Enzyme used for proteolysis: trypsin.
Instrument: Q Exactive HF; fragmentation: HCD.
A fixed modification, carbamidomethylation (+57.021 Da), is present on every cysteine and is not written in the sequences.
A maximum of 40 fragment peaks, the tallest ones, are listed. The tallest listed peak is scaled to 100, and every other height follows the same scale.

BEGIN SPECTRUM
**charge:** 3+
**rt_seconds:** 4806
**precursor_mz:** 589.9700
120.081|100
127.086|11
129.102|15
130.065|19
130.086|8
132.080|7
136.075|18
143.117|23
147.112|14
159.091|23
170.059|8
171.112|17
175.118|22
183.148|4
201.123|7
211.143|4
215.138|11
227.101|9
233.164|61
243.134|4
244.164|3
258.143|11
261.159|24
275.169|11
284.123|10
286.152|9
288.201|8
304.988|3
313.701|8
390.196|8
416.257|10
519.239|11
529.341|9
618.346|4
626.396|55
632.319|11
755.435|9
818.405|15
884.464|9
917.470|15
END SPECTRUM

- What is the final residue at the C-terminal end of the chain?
  Residue: arginine (R).

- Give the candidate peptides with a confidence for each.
  AVFPEGPWEEPLQLR
Confidence: 99%

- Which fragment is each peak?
  120.081 Imm-F | 626.396 y5 | 159.091 Imm-W | 143.117 a2 | 175.118 y1 | 171.112 b2 | 284.123 internal PEG | 416.257 y3 | 529.341 y4 | 755.435 y6 | 227.101 internal PE | 313.701 y5 2+ | 288.201 y2 | 183.148 internal PL-CO | 211.143 internal PL

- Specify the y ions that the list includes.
  y1, y2, y3, y4, y5 and y6.

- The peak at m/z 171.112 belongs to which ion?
  m/z 171.112 is identified as b2, representing the first 2 residues (AV), charge 1+.